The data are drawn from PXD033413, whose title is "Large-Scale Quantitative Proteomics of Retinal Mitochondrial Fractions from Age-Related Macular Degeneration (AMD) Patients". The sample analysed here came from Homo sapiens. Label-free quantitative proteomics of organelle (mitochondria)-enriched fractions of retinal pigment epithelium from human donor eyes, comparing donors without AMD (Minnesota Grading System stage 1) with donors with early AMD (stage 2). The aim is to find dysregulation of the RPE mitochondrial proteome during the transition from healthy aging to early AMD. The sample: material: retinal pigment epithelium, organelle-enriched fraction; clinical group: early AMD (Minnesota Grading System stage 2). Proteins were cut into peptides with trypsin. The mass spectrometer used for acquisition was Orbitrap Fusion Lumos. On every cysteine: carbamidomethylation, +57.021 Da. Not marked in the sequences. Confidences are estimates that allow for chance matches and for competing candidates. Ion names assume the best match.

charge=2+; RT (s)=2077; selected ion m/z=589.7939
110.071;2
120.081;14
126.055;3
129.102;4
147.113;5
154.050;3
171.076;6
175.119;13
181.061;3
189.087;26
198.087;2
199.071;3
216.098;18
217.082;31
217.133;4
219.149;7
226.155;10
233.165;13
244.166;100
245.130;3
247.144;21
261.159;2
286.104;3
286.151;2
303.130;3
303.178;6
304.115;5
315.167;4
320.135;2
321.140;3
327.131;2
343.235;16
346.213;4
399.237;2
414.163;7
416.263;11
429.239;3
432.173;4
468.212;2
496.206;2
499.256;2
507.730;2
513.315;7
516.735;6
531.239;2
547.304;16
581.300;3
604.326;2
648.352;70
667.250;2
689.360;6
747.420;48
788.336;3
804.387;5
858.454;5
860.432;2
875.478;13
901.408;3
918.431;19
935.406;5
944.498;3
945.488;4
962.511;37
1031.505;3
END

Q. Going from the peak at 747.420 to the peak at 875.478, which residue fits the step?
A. The step is 128.058; glutamine (Q) has residue mass 128.059 and matches it.

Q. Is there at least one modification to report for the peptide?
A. None to report.

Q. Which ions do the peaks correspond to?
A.
* 175.12 = y1
* 303.18 = y2
* 416.26 = y3
* 547.30 = y4
* 648.35 = y5
* 747.42 = y6
* 875.48 = y7
* 962.51 = y8
* 217.08 = b2
* 304.12 = b3
* 432.17 = b4
* 531.24 = b5
* 286.15 = y2-NH3
* 399.24 = y3-NH3
* 858.45 = y7-NH3
* 429.24 = y7-H2O++
* 944.50 = y8-H2O
* 945.49 = y8-NH3
* 199.07 = b2-H2O
* 286.10 = b3-H2O
* 414.16 = b4-H2O
* 189.09 = a2
* 198.09 = int(SQ-H2O)
* 216.10 = int(SQ)
* 315.17 = int(SQV)

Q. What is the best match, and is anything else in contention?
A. SESQVTMLQR
Confidence: 99%
Alternative assignments: nothing close

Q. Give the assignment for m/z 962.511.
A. The signal at m/z 962.511 is annotated y8: the last 8 residues (SQVTMLQR), charge 1+.

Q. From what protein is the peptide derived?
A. Cationic amino acid transporter 2 (SLC7A2, P52569), residues 462 to 471.

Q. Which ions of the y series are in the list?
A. y1, y2, y3, y4, y5, y6, y7 and y8.

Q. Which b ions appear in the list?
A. b2, b3, b4 and b5.